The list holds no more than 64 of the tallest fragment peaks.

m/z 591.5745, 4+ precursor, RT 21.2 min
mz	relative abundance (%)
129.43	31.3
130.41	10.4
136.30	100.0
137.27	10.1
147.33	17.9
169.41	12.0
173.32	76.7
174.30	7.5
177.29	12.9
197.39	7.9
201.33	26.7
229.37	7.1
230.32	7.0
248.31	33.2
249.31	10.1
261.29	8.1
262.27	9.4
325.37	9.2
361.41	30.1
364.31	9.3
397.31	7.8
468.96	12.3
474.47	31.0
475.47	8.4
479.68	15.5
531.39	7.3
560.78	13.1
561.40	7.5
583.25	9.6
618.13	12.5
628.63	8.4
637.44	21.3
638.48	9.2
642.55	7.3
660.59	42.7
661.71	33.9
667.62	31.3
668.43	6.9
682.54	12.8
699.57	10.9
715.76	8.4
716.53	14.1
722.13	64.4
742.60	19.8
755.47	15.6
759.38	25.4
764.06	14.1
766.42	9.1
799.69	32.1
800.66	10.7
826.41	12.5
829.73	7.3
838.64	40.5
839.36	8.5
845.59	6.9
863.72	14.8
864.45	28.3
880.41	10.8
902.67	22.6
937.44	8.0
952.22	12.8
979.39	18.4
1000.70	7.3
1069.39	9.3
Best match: SLYPVKPRPPQGYNEYLLTK
Confidence: firm
Formula: C111H171N27O30; Matched intensity: 58%; Cleavages seen: 12 of 19; Order not fixed by the main ion series: S1-L2, P7-Y13
Explained peaks:
  147.33 y1
  248.31 y2
  361.41 y3
  474.47 y4
  637.44 y5
  838.64 y14++
  902.67 y15++
  952.22 y16++
  1000.70 y17++
  667.62 y17+++
  722.13 y18+++
  201.33 b2
  364.31 b3
  742.60 b13++
  799.69 b14++
  864.45 b15++
  829.73 y14-H2O++
  173.32 a2
  660.59 a6 or b12++
  136.30 Imm-Y
  475.47 y4 13C
  638.48 y5 13C

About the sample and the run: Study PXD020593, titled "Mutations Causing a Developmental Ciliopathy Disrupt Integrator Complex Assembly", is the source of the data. The study's record names Drosophila melanogaster and Homo sapiens. The sample: strain: S2. Cleaved with trypsin. Data were collected on Orbitrap Fusion. Fragment m/z values are accurate only to about 0.5.